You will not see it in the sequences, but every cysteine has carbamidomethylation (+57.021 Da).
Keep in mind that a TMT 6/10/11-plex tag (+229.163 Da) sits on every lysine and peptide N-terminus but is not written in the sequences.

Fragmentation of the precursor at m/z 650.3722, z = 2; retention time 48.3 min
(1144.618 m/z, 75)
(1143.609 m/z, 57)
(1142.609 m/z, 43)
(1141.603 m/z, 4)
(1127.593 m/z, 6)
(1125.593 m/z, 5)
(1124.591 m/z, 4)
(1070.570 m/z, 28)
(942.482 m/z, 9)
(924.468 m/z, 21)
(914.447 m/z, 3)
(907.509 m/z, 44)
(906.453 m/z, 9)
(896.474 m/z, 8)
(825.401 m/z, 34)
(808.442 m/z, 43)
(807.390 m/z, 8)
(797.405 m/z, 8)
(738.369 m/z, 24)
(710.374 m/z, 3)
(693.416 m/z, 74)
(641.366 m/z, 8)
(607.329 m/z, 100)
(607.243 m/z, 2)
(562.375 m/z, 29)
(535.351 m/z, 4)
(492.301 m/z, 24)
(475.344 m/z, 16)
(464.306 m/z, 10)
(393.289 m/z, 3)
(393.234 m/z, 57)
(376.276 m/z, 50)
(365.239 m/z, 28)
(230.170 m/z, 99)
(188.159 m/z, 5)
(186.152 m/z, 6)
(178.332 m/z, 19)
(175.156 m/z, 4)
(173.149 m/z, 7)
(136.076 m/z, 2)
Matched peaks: 376.276 y1 | 475.344 y2 | 562.375 y3 | 693.416 y4 | 808.442 y5 | 907.509 y6 | 393.234 b1 | 492.301 b2 | 607.329 b3 | 738.369 b4 | 825.401 b5 | 924.468 b6 | 807.390 b5-H2O | 906.453 b6-H2O | 365.239 a1 | 464.306 a2 | 710.374 a4 | 797.405 a5 | 896.474 a6 | 641.366 prec-H2O^2 | 136.076 Imm-Y | 230.170 intact tag
Peptide candidates:
1. YVDMSVK, 0.99
Chemical formula: C53[13C]8H100N10[15N]2O16S
Explained intensity: 71%
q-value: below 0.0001
Measured neutral mass: 1298.730 Da

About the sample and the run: In terms of species, the sample is from Homo sapiens. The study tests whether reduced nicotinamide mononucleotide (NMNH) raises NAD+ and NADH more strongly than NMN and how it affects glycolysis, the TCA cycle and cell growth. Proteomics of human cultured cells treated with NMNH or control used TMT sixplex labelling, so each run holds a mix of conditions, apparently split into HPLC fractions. The sample: material: cultured cells. Peptides were produced with trypsin as the protease. Fragment spectra were generated by HCD and measured on Orbitrap Fusion Lumos.